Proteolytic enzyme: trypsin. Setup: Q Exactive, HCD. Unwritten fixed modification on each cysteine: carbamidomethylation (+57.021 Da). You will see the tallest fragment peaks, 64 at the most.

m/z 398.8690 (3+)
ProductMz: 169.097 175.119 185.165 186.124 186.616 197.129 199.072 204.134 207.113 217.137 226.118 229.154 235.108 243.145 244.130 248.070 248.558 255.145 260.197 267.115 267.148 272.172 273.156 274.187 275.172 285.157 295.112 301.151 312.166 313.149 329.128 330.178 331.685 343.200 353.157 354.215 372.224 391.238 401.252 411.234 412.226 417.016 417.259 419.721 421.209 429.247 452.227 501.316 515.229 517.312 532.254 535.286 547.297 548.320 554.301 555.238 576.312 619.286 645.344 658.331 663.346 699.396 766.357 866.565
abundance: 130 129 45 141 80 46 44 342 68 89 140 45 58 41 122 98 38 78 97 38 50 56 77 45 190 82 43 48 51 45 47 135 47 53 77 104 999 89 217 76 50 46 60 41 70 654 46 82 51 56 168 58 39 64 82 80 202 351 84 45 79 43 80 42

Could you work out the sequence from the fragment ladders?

The precursor at m/z 398.8690 with charge 3+ has a neutral mass of 1193.585 Da.

For the y series, read from the C-terminus and start from water plus a proton (19.018):
y2 204.134: +185.116 = a gap that fits G + K (order open)
y3 275.172: +71.038 = A
y4 372.224: +97.052 = P
y5 532.254: +160.030 = C(+57.02)
y6 619.286: +87.032 = S
y7 766.357: +147.071 = F
Between the last y ion and the whole peptide (MH+): 428.24 = unidentified residues

Beginning at a proton (1.007), read the b ions from the N-terminus:
b2 186.124: +185.117 = a gap that fits G + K (order open)
b3 273.156: +87.032 = S
b4 330.178: +57.022 = G
b5 429.247: +99.069 = V
b6 576.312: +147.065 = F
b7 663.346: +87.034 = S

Putting the steps together: {185.117}SGVFSCPA{185.116}. This is not a full sequence.

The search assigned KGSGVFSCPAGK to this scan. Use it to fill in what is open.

The gap of 185.117 is KG, calculated 185.116.
The gap of 185.116 is GK, calculated 185.116.
Total: 1193.586 Da calculated, 1193.585 Da from the precursor.

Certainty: firm, 99%
Annotated peaks: y4 372.224; b5 429.247; y6 619.286; y2 204.134; a5 401.252; b6 576.312; y3 275.172; y5 532.254; b2 186.124; int(PAG) 226.118; b4 330.178; b2-NH3 169.097; int(SGV) 244.130; y4-H2O 354.215; int(SC) 248.070; y7 766.357; y4++ 186.616; b7 663.346; b3-H2O 255.145; b3 273.156; b5-H2O 411.234; int(FS-CO) 207.113; a6 548.320; int(FS) 235.108; y5-NH3 515.229; b4-H2O 312.166; int(GSGV) 301.151; int(CPA) 329.128; b4-NH3 313.149